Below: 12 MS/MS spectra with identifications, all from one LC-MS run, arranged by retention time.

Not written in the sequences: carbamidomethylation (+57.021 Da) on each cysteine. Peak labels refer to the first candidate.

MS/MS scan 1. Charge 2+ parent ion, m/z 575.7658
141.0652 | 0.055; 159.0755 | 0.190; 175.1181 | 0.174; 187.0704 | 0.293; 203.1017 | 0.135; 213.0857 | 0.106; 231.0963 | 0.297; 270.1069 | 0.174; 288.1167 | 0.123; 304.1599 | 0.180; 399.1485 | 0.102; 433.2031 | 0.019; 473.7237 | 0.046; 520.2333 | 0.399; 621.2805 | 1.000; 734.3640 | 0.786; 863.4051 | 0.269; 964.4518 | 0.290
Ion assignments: 175.1181 [y1 +R] | 304.1599 [y2 +E] | 433.2031 [y3 +E] | 520.2333 [y4 +S] | 621.2805 [y5 +T] | 734.3640 [y6 +L] | 863.4051 [y7 +E] | 964.4518 [y8 +T] | 187.0704 [b2 +GE] | 288.1167 [b3 +T] | 473.7237 [y8-H2O 2+] | 270.1069 [b3-H2O] | 399.1485 [b4-H2O] | 159.0755 [a2] | 203.1017 [int ET-CO] | 213.0857 [int ET-H2O] | 231.0963 [int ET]
Potential peptides:
1) GETELTSEER, 99%
Precursor error: +1.8 ppm; Intensity explained: 99%; Cleavages seen: 8 of 9; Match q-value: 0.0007

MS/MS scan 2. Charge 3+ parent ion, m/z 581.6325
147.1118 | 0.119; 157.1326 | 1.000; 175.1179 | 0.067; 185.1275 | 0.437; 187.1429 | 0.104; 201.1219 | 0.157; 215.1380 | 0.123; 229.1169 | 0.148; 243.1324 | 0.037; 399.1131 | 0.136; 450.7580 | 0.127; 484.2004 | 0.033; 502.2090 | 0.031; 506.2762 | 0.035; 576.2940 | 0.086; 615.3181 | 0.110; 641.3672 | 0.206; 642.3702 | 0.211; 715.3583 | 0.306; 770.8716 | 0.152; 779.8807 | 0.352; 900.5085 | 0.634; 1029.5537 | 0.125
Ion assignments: 147.1118 [y1 +K] | 576.2940 [y5] | 900.5085 [y8 +PVK] | 450.7580 [y8 2+] | 1029.5537 [y9 +E] | 715.3583 [y13 2+] | 779.8807 [y14 2+ +E] | 185.1275 [b2 +AL] | 506.2762 [y9-H2O 2+] | 770.8716 [y14-H2O 2+] | 157.1326 [a2] | 201.1219 [int DI-CO] | 215.1380 [int LE-CO] | 229.1169 [int DI] | 243.1324 [int LE]
Potential peptides:
1) ALEGDDIEPVKTAQEK, 90%
Precursor error: +1.3 ppm; Intensity explained: 81%; Cleavages seen: 6 of 15; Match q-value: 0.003

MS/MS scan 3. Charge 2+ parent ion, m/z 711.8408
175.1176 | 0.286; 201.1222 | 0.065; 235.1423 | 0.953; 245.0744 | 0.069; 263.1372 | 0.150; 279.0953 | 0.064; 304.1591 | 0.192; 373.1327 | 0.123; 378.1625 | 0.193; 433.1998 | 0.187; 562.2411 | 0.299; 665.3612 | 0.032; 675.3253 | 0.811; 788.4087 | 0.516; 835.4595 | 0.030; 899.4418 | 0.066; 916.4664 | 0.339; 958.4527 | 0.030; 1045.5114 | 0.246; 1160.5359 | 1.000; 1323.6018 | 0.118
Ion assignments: 175.1176 [y1 +R] | 304.1591 [y2 +E] | 433.1998 [y3 +E] | 562.2411 [y4 +E] | 675.3253 [y5 +L] | 788.4087 [y6 +I] | 916.4664 [y7 +Q] | 1045.5114 [y8 +E] | 1160.5359 [y9 +D] | 1323.6018 [y10 +Y] | 263.1372 [b2 +VY] | 378.1625 [b3 +D] | 899.4418 [y7-NH3] | 235.1423 [a2] | 245.0744 [int DE] | 279.0953 [int YD] | 373.1327 [int DEQ]
Potential peptides:
1) VYDEQILEEER, 99%
Precursor error: -0.3 ppm; Intensity explained: 97%; Cleavages seen: 10 of 10; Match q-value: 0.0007

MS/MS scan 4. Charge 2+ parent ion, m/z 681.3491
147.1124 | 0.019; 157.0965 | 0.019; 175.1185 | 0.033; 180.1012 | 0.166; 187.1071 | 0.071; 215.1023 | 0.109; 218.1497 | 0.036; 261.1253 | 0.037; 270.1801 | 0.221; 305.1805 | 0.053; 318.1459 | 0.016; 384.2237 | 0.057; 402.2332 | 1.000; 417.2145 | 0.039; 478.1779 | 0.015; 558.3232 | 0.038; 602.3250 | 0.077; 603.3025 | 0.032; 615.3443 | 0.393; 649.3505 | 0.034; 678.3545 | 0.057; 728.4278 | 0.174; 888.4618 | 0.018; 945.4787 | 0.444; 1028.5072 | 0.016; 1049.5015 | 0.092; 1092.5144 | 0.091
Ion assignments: 147.1124 [y1 +K] | 218.1497 [y2 +A] | 305.1805 [y3 +S] | 402.2332 [y4 +P] | 558.3232 [y6 +GV] | 615.3443 [y7 +G] | 728.4278 [y8 +I] | 888.4618 [y9 +C] | 945.4787 [y10 +G] | 1092.5144 [y11 +M[+15.9949]] | 603.3025 [y12 2+ +L] | 157.0965 [b2 +GV] | 270.1801 [b3 +L] | 417.2145 [b4 +M[+15.9949]] | 384.2237 [y4-H2O] | 649.3505 [prec-CH4SO 2+] | 261.1253 [int LM[+15.9949]] | 318.1459 [int LM[+15.9949]G] | 478.1779 [int LM[+15.9949]GC]
Potential peptides:
1) GVLM[+15.9949]GCIGGVPSAK, 99%
Precursor error: -0.5 ppm; Intensity explained: 82%; Cleavages seen: 11 of 13; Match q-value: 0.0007

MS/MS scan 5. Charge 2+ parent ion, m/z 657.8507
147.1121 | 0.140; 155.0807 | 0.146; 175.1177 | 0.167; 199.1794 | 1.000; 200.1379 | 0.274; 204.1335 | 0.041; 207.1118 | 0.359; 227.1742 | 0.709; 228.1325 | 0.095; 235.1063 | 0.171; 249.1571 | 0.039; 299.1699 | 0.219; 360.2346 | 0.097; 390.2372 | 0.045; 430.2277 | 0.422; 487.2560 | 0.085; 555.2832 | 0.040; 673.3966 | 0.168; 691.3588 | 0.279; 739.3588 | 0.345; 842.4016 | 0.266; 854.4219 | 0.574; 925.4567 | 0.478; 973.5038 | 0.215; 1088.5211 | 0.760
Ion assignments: 147.1121 [y1 +K] | 204.1335 [y2 +G] | 691.3588 [y7] | 854.4219 [y8 +Y] | 925.4567 [y9 +A] | 1088.5211 [y10 +Y] | 227.1742 [b2 +LL] | 390.2372 [b3 +Y] | 199.1794 [a2] | 207.1118 [int YA-CO] | 235.1063 [int YA]
Potential peptides:
1) LLYAYSEATVGK, 99%
Precursor error: +0.1 ppm; Intensity explained: 64%; Cleavages seen: 6 of 11; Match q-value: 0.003

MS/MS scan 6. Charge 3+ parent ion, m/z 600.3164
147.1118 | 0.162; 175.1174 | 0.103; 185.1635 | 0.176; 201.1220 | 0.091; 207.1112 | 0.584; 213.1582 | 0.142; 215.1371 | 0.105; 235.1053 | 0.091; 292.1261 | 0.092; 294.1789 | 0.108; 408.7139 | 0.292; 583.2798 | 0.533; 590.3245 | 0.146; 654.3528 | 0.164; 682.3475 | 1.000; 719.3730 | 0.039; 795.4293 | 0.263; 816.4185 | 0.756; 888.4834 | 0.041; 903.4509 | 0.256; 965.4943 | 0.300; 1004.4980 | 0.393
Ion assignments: 147.1118 [y1 +K] | 590.3245 [y5] | 719.3730 [y6 +E] | 816.4185 [y7 +P] | 408.7139 [y7 2+] | 903.4509 [y8 +S] | 1004.4980 [y9 +T] | 583.2798 [b5] | 682.3475 [b6 +V] | 795.4293 [b7 +I] | 965.4943 [b9-H2O] | 654.3528 [a6] | 185.1635 [int VI-CO] | 213.1582 [int VI] | 215.1371 [int IT]
Potential peptides:
1) ERPAEVITSPEWTGVK, 99%
Precursor error: +0.7 ppm; Intensity explained: 81%; Cleavages seen: 8 of 15; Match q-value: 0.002

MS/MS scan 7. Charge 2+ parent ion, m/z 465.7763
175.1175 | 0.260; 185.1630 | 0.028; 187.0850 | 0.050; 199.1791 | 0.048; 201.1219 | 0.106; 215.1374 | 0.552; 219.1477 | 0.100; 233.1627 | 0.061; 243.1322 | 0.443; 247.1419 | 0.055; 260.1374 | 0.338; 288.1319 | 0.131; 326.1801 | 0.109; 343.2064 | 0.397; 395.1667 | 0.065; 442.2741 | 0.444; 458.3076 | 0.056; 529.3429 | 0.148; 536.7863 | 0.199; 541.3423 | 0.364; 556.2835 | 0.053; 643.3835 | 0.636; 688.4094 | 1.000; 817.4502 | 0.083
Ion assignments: 175.1175 [y1 +R] | 343.2064 [y3 +PA] | 442.2741 [y4 +V] | 541.3423 [y5 +V] | 688.4094 [y6 +F] | 817.4502 [y7 +E] | 243.1322 [b2 +LE] | 326.1801 [y3-NH3] | 215.1374 [a2] | 219.1477 [int FV-CO] | 247.1419 [int FV]
Potential peptides:
1) LEFVVPAR, 99%
Precursor error: +4.9 ppm; Intensity explained: 67%; Cleavages seen: 6 of 7; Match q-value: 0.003

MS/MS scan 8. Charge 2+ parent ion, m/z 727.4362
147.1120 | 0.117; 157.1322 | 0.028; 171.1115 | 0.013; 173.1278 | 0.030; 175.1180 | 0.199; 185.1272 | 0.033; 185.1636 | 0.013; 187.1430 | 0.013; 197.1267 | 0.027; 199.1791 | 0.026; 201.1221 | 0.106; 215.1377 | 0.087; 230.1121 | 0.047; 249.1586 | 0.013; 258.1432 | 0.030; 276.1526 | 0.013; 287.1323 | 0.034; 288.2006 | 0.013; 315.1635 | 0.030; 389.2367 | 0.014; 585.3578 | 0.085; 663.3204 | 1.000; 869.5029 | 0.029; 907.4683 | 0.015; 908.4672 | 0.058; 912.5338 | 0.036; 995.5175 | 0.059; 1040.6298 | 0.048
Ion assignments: 147.1120 [y1 +K] | 276.1526 [y2 +E] | 389.2367 [y3 +L] | 585.3578 [y5 +PV] | 912.5338 [y8 +DIV] | 1040.6298 [y9 +K] | 201.1221 [b2 +IS] | 315.1635 [b3 +N] | 869.5029 [b8] | 258.1432 [y2-H2O] | 173.1278 [a2]
Potential peptides:
1) ISNVKDIVPVLEK, 99%
Precursor error: +1.8 ppm; Intensity explained: 24%; Cleavages seen: 8 of 12; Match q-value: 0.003

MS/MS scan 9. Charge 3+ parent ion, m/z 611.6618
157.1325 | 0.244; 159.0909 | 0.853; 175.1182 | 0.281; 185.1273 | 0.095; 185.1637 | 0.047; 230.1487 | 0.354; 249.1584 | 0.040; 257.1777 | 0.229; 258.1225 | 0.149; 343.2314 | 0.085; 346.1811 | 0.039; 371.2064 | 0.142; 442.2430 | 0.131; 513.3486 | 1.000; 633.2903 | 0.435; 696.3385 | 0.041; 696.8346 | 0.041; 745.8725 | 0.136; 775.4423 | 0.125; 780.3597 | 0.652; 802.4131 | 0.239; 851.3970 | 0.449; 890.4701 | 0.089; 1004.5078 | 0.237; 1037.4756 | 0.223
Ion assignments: 175.1182 [y1 +R] | 513.3486 [y4 +PLK] | 257.1777 [y4 2+] | 775.4423 [y6 +FD] | 890.4701 [y7 +D] | 1004.5078 [y8 +N] | 696.3385 [y11 2+ +NSW] | 745.8725 [y12 2+ +V] | 802.4131 [y13 2+ +I] | 230.1487 [b2 +TK] | 343.2314 [b3 +I] | 159.0909 [immonium W] | 696.8346 [y11 2+ 13C]
Potential peptides:
1) TKIVNSWNDFDPLKR, 99%
Precursor error: +3.0 ppm; Intensity explained: 58%; Cleavages seen: 8 of 14; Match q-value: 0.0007

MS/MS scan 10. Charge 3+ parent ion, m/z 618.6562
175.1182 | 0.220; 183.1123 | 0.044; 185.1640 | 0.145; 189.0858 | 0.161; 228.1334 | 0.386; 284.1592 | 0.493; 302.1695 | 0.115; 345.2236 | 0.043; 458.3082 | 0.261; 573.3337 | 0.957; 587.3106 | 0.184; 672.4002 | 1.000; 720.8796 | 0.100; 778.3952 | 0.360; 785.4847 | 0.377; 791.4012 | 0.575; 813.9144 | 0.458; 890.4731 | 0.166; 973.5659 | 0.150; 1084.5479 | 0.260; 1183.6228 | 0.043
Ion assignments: 175.1182 [y1 +R] | 587.3106 [y5] | 791.4012 [y7 +GF] | 890.4731 [y8 +V] | 1084.5479 [y10 +GH] | 1183.6228 [y11 +V] | 720.8796 [y14 2+ +GSI] | 778.3952 [y15 2+ +D] | 813.9144 [y16 2+ +A] | 228.1334 [b3 +AGV]
Potential peptides:
1) AGVADGSIVGHVGFPESVR, 99%
Precursor error: +1.9 ppm; Intensity explained: 42%; Cleavages seen: 9 of 18; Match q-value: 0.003

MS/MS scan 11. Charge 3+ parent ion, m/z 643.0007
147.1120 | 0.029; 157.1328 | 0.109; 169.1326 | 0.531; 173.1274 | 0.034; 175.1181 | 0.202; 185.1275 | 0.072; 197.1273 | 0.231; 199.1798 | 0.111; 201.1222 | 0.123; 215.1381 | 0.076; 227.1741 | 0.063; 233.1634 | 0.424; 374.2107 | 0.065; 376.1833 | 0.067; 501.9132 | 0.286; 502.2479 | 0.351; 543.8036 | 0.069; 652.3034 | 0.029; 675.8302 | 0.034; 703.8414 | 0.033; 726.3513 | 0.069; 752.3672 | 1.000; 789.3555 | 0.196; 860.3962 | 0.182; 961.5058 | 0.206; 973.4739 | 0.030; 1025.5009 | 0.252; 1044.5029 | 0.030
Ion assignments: 175.1181 [y1 +R] | 374.2107 [y3 +QA] | 652.3034 [y5 +YD] | 789.3555 [y6 +H] | 860.3962 [y7 +A] | 973.4739 [y8 +L] | 1044.5029 [y9 +A] | 703.8414 [y13 2+] | 752.3672 [y14 2+ +P]
Potential peptides:
1) AGVPVPGFSAALAHYDQAR, 99%
Precursor error: +2.8 ppm; Intensity explained: 36%; Cleavages seen: 9 of 18; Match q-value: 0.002

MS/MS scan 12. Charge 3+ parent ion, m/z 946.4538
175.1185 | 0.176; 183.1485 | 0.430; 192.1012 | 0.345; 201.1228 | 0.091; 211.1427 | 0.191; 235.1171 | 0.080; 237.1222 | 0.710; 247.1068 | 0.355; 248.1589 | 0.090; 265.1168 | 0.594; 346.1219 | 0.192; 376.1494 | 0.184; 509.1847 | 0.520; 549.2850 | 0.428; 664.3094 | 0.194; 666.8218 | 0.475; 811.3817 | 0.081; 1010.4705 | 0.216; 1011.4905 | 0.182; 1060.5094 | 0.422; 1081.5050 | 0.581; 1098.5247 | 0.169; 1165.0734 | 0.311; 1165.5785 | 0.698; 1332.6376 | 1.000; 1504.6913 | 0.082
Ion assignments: 248.1589 [y2 +TK] | 549.2850 [y5 +ATE] | 664.3094 [y6 +D] | 811.3817 [y7 +F] | 1011.4905 [y9 +SI] | 1010.4705 [y19 2+] | 1165.0734 [y22 2+ +PIV] | 265.1168 [b2 +YT] | 509.1847 [b4 +ED] | 247.1068 [b2-H2O] | 376.1494 [b3-H2O] | 237.1222 [a2] | 183.1485 [int PI-CO] | 201.1228 [int SI] | 211.1427 [int PI] | 235.1171 [int PH] | 346.1219 [int TED] | 1165.5785 [y22 2+ 13C]
Potential peptides:
1) YTEDPIVSSDIVGDPHTSIFDATETK, 90%
Precursor error: +3.7 ppm; Intensity explained: 63%; Cleavages seen: 8 of 25; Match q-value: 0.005

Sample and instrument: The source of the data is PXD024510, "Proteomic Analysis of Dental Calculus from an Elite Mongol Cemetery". Dental calculus demineralised and proteins extracted by SP3 modified for calculus, trypsin digestion; nanoLC on C18 HSS T3 column, Q Exactive or Q Exactive HF, data-dependent top-12 HCD. The sample: organism: Homo sapiens; material: dental calculus (archaeological); extract: SP3 protein extraction, trypsin digest. enzyme=trypsin.